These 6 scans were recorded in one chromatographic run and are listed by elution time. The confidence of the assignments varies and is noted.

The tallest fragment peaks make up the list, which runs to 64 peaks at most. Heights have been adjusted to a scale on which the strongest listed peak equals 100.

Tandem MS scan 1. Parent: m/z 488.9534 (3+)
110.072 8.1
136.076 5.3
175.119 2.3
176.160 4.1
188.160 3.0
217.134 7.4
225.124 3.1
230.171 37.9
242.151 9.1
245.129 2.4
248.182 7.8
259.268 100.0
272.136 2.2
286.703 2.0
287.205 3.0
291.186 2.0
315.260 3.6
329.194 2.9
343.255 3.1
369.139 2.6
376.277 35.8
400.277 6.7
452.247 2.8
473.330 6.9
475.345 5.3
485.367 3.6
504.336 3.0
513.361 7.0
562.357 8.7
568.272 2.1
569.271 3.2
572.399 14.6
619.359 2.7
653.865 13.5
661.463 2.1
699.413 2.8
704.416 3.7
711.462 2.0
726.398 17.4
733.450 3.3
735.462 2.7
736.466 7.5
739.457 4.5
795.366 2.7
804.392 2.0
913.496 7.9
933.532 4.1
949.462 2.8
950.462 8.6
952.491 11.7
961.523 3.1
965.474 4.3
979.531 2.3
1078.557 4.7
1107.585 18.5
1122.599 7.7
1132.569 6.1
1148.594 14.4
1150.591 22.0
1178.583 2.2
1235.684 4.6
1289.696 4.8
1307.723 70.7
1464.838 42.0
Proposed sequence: [TMT6plex]-LGIPEAEQK[TMT6plex] plus a sodium ion in place of a proton (+21.982 Da), site not determined - 90%
Fragment ions:
230.171 → tag ion
315.260 → a1
343.255 → b1
376.277 → y1
400.277 → b2
485.367 → a3
504.336 → y2
513.361 → b3
711.462 → a5
726.398 → y4
739.457 → b5
952.491 → y6
961.523 → b7
1122.599 → y8

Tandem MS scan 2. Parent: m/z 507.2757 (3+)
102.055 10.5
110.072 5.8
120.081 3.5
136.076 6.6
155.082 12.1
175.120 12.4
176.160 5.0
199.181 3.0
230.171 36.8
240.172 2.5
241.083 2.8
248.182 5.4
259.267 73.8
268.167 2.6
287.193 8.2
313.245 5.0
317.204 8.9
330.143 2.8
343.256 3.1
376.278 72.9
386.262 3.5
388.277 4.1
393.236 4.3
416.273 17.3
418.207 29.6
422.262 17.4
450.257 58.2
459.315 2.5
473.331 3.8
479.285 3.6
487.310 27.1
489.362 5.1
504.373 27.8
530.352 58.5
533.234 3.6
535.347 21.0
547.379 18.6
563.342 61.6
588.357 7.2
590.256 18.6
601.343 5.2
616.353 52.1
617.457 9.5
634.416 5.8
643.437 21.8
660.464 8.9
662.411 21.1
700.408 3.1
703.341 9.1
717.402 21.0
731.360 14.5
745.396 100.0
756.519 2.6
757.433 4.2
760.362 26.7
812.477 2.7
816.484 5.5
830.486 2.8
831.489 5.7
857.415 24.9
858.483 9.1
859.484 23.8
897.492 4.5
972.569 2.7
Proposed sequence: [TMT6plex]-GYIVPGLGDAGDR with an M+1 precursor - 99%
Modifications: a TMT 6/10/11-plex tag on the N-terminus
Formula: C64[13C]4H108N17[15N]O21
Cleavages seen: 10 of 12
Order not fixed by the main ion series: A10-D12
Fragment ions:
136.076 → imm. Y
175.120 → y1
230.171 → tag ion
268.167 → int PGL
287.193 → b1
330.143 → y3-17
418.207 → y4
422.262 → a2
450.257 → b2
533.234 → y5
535.347 → a3
563.342 → b3
590.256 → y6
634.416 → a4
662.411 → b4
703.341 → y7
760.362 → y8
816.484 → b6
857.415 → y9

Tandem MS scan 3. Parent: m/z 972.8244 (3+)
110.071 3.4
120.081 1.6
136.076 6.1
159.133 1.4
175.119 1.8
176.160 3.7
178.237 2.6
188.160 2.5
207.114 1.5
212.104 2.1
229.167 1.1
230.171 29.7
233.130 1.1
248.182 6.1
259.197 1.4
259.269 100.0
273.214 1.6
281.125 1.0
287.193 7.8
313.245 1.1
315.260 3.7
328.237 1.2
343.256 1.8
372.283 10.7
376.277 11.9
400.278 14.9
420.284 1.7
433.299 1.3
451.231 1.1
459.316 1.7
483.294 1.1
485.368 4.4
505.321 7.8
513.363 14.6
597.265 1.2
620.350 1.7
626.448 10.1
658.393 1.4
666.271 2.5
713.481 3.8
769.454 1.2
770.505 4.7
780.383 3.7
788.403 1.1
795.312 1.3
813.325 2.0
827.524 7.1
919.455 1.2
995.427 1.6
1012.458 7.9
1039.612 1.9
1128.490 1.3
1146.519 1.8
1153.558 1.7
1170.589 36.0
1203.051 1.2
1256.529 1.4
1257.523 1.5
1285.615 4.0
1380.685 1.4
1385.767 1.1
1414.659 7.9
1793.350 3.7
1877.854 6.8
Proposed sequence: [TMT6plex]-GIILSGGPNSVYDEN[Deamidated]SFRC[Carbamidomethyl]DEK[TMT6plex] - 90%
Modifications: a TMT 6/10/11-plex tag on the N-terminus, deamidation on N15, carbamidomethylation on C19 and a TMT 6/10/11-plex tag on K22
Formula: C120[13C]8H200N30[15N]2O43S
Cleavages seen: 14 of 21
Order not fixed by the main ion series: P8-D13, S16-R18
Fragment ions:
120.081 → imm. F
136.076 → imm. Y
212.104 → int PN
230.171 → tag ion
259.197 → a1
287.193 → b1
372.283 → a2
376.277 → y1
400.278 → b2
485.368 → a3
505.321 → y2
513.363 → b3
620.350 → y3
626.448 → b4
713.481 → b5
770.505 → b6
780.383 → y4
827.524 → b7
919.455 → y5-17
1153.558 → y7-17
1170.589 → y7
1285.615 → y8
1414.659 → y9

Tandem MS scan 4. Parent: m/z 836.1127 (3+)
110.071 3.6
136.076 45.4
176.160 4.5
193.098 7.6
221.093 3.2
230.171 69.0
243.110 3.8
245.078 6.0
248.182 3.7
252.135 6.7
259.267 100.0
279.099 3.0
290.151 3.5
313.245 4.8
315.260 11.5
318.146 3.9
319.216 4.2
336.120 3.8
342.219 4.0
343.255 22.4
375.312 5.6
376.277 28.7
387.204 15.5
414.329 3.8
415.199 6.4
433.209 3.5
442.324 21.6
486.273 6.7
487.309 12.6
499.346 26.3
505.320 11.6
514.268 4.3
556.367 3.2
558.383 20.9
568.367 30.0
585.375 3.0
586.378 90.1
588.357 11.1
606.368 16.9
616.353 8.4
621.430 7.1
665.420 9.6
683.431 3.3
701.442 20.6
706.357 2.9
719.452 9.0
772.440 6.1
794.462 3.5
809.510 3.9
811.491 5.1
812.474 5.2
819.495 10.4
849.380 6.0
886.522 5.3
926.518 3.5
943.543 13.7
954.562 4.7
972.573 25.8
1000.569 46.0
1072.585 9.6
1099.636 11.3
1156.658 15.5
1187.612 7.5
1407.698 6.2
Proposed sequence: no confident match

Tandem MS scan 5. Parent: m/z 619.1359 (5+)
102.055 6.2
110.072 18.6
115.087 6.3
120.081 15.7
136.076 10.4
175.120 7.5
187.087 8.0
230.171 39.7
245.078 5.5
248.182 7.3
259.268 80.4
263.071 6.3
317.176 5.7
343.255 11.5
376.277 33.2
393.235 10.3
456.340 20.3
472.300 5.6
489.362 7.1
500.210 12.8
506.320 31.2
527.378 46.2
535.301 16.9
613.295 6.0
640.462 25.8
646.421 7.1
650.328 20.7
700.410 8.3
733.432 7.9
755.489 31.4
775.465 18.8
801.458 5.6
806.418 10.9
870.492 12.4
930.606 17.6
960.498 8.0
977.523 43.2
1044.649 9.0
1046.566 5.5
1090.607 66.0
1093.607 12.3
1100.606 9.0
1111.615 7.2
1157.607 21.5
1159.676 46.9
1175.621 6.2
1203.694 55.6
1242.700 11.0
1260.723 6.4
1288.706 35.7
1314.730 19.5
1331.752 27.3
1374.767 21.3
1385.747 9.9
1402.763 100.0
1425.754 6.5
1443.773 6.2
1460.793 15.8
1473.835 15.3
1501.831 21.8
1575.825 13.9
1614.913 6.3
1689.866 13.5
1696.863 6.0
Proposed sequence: [TMT6plex]-LIAIDM[Oxidation]DGTLLNDEQLISDENRK[TMT6plex] with an M+1 precursor - 98%
Modifications: a TMT 6/10/11-plex tag on the N-terminus, oxidation on M6 and a TMT 6/10/11-plex tag on K23
Formula: C126[13C]8H226N32[15N]2O46S
Cleavages seen: 17 of 22
Order not fixed by the main ion series: M6-T9, S18-D19, N21-R22
Fragment ions:
102.055 → imm. E
230.171 → tag ion
245.078 → int DE
263.071 → int DM[Oxidation]
343.255 → b1
376.277 → y1
456.340 → b2
527.378 → b3
640.462 → b4
646.421 → y3
755.489 → b5
775.465 → y4
960.498 → y6-17
977.523 → y6
1090.607 → y7
1157.607 → b9-18
1175.621 → b9
1203.694 → y8
1288.706 → b10
1314.730 → y9-17
1331.752 → y9
1443.773 → y10-17
1460.793 → y10
1575.825 → y11
1689.866 → y12

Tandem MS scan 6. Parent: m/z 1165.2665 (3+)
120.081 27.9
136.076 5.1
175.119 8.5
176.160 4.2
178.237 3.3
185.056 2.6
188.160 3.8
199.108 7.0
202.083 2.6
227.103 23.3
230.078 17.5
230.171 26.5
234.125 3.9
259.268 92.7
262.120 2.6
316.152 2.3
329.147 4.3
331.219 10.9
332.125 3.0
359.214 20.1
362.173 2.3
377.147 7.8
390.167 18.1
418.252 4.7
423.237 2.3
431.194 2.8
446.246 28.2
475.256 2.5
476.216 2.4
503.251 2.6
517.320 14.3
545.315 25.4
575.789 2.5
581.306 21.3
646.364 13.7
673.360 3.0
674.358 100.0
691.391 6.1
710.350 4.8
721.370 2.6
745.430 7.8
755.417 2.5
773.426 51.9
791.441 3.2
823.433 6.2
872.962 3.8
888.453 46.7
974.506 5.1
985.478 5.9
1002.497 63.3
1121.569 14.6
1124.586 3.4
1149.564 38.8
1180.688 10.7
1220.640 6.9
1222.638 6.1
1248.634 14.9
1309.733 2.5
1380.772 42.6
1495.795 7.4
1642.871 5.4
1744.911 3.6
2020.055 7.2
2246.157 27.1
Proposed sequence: [TMT6plex]-ESVEVN[Deamidated]NFVPEYLTFDAEK[TMT6plex]LEGTFTR - 98%
Modifications: a TMT 6/10/11-plex tag on the N-terminus, deamidation on N6 and a TMT 6/10/11-plex tag on K19
Formula: C153[13C]8H243N33[15N]2O51
Cleavages seen: 20 of 25
Order not fixed by the main ion series: P10-E11, Y12-T14, G22-T23, F24-T25
Fragment ions:
120.081 → imm. F
136.076 → imm. Y
175.119 → y1
199.108 → int PE-28
202.083 → int N[Deamidated]N-28
227.103 → int PE
230.078 → int N[Deamidated]N
230.171 → tag ion
234.125 → int NF-28
262.120 → int NF
316.152 → int SVE
329.147 → int VN[Deamidated]N
331.219 → a1
359.214 → b1
377.147 → int N[Deamidated]NF
390.167 → int PEY
418.252 → a2
423.237 → y3
446.246 → b2
476.216 → int VN[Deamidated]NF
503.251 → int PEYL
517.320 → a3
545.315 → b3
581.306 → y5
646.364 → y9-18^2+
674.358 → b4
710.350 → y6
745.430 → a5
755.417 → b5-18
773.426 → b5
823.433 → y7
888.453 → b6
974.506 → a7
985.478 → b7-17
1002.497 → b7
1121.569 → a8
1149.564 → b8
1180.688 → y8
1220.640 → a9
1248.634 → b9
1309.733 → y9
1380.772 → y10
1495.795 → y11
1642.871 → y12
2020.055 → y15
2246.157 → y17

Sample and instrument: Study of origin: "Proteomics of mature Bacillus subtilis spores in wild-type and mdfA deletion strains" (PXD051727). Source species: Bacillus subtilis PY79. Recorded for this sample: strain: PY79; material: mature spores; extract: high pH reversed-phase peptide fraction; fraction: 3. Digestion of the proteins employed trypsin. MS instrument: Orbitrap Fusion.